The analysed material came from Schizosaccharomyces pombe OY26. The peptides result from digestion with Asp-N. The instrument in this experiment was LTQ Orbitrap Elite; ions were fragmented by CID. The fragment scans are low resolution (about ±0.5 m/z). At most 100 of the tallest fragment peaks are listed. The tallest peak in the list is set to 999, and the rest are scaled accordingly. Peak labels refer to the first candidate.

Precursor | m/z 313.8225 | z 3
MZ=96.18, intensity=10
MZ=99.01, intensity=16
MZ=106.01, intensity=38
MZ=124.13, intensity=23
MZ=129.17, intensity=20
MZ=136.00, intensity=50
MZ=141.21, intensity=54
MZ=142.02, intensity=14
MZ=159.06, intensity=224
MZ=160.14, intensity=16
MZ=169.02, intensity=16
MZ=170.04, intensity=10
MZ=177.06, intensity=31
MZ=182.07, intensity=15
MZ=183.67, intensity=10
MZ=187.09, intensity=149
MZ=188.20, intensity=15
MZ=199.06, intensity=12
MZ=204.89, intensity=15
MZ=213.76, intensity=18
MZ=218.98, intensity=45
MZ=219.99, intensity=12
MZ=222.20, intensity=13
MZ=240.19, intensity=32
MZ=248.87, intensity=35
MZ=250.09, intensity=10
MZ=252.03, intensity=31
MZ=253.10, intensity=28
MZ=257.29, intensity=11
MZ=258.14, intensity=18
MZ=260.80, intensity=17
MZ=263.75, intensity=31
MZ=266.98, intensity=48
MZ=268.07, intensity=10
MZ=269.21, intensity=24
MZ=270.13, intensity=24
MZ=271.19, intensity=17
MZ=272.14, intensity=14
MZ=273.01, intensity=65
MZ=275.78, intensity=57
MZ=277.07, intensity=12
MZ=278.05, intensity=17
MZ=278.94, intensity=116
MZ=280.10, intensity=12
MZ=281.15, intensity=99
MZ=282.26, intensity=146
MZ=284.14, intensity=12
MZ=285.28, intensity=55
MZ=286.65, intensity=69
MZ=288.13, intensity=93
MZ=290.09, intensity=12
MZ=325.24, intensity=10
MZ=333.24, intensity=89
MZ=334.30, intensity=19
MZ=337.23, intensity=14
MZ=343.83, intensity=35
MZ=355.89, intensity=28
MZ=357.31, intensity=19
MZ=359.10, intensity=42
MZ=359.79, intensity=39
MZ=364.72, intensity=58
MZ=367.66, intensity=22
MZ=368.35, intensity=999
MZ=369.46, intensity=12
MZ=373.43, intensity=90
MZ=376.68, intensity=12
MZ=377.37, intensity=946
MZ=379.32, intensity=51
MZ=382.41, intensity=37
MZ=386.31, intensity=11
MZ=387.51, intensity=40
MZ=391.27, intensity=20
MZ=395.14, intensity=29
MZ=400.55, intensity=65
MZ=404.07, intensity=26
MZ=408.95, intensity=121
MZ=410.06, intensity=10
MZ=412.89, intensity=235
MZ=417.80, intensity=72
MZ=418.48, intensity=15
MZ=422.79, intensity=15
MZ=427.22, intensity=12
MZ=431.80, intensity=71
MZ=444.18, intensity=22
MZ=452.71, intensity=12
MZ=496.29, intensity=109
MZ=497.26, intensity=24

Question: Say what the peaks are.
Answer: 368.35 is y6-H2O++, 377.37 is y6++, 412.89 is y7++, 159.06 is a2 or y2-H2O, 187.09 is b2, 408.95 is b7-H2O++, 278.94 is b7+++, 496.29 is y4, 288.13 is a3, 373.43 is b6-H2O++, 333.24 is y3, 106.01 is y1, 177.06 is y2, 497.26 is y4 isotope, 444.18 is b4

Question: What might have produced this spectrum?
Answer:
  DAEKYRAS, 0.99

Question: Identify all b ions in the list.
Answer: b2, b4 and b7.

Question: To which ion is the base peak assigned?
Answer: m/z 368.35 represents y6-H2O++, namely the last 6 residues (EKYRAS), charge 2+ after loss of water.

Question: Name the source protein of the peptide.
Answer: Iron-sulfur cluster biogenesis chaperone, mitochondrial (ssc1, P22774), residues 561 to 568.